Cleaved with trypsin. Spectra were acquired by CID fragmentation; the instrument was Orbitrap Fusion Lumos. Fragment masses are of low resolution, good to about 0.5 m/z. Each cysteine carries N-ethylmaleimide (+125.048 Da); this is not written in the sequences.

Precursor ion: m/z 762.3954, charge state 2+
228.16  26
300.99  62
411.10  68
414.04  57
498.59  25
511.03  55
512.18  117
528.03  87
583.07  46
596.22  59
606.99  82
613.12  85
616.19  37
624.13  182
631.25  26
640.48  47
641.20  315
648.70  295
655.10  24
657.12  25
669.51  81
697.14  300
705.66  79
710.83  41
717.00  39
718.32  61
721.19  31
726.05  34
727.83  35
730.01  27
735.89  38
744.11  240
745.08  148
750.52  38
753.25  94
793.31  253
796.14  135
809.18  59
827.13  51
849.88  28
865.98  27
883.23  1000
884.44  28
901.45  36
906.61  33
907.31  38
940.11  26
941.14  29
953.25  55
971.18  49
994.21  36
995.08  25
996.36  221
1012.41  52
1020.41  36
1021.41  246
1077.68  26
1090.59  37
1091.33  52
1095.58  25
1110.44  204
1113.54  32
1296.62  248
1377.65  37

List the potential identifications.
INWNISVNATTYK - very high

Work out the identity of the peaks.
y_3 (411.10), y_4 (512.18), y_5 (583.07), y_6 (697.14), y_7 (796.14), y_8 (883.23), y_9 (996.36), y_9(2+) (498.59), y_10 (1110.44), y_11 (1296.62), y_11(2+) (648.70), b_2 (228.16), b_3 (414.04), b_4 (528.03), b_5 (641.20), b_7 (827.13), b_8 (941.14), b_9 (1012.41), b_10 (1113.54), b_12 (1377.65), b_4-17 (511.03), b_5-17 (624.13), b_7-18 (809.18), a_5 (613.12), prec-18(2+) (753.25)

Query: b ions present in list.
b2, b3, b4, b5, b7, b8, b9, b10 and b12.

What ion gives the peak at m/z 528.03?
The ion at m/z 528.03 is b_4, corresponding to the first 4 residues (INWN), charge 1+.

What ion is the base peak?
m/z 883.23 is assigned as y_8, that is, the last 8 residues (SVNATTYK), charge 1+.

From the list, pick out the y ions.
y3, y4, y5, y6, y7, y8, y9, y10 and y11.